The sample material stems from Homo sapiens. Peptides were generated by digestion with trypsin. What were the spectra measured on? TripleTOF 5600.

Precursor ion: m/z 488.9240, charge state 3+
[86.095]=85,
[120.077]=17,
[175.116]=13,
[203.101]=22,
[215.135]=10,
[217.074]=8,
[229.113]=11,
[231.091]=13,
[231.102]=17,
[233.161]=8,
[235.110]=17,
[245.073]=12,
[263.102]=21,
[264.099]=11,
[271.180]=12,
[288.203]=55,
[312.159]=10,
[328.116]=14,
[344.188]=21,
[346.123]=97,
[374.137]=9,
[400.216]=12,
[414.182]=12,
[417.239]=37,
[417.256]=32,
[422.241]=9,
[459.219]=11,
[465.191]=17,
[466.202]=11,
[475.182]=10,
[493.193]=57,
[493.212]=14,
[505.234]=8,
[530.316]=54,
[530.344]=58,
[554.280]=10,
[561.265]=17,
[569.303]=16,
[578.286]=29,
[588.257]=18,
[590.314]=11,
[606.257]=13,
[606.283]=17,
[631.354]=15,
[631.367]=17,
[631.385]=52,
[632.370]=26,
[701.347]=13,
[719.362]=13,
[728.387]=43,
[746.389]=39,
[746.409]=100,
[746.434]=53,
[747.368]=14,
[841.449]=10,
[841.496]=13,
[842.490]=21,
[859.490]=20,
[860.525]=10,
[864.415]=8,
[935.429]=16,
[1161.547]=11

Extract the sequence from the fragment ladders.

Precursor (3+) at m/z 488.9240: neutral mass 1463.750 Da.

y series, read from the C-terminus, beginning at water plus a proton (19.018):
y1 175.116: +156.098 = R
y2 288.203: +113.087 = L/I
y3 417.239: +129.036 = E
y5 631.385: +214.146 = a gap that fits L/I + T (order open)
y6 746.409: +115.024 = D
y7 859.490: +113.081 = L/I
Step from the last y ion to MH+: 605.27 = a gap, not read here

b-ion ladder, read starting at the N-terminus, from a single proton (1.007):
b2 231.102: +230.095 = a gap that fits E + T, or M + V (order open)
b3 346.123: +115.021 = D
b4 493.193: +147.070 = F
b5 606.283: +113.090 = L/I
b6 719.362: +113.079 = L/I
b8 935.429: +216.067 = a gap that fits D + T, or E + S (order open)

Given the precursor mass, the b ion at 935.429 and the y ion at 631.385 break bonds that are 101.05 apart: T
Given the precursor mass, the b ion at 935.429 and the y ion at 417.239 break bonds that are 113.10 apart: L/I

Together the steps give <gap 230.095>DFLLDTLELR, with each open stretch written as its mass. I and L are not distinguished.

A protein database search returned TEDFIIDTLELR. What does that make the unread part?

230.095: TE, 230.090 by calculation
Its calculated mass is 1463.751 Da, and the precursor gives 1463.750.

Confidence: secure, 99%
Interpreted peaks:
86.095	imm L/I
175.116	y1
203.101	a2
231.102	b2
235.110	internal-DF-CO
263.102	internal-DF
271.180	y2-NH3
288.203	y2
328.116	b3-H2O
346.123	b3
400.216	y3-NH3
417.239	y3
475.182	b4-H2O
493.193	b4
578.286	a5
588.257	b5-H2O
606.283	b5
631.385	y5
701.347	b6-H2O
719.362	b6
728.387	y6-H2O
746.409	y6
859.490	y7
935.429	b8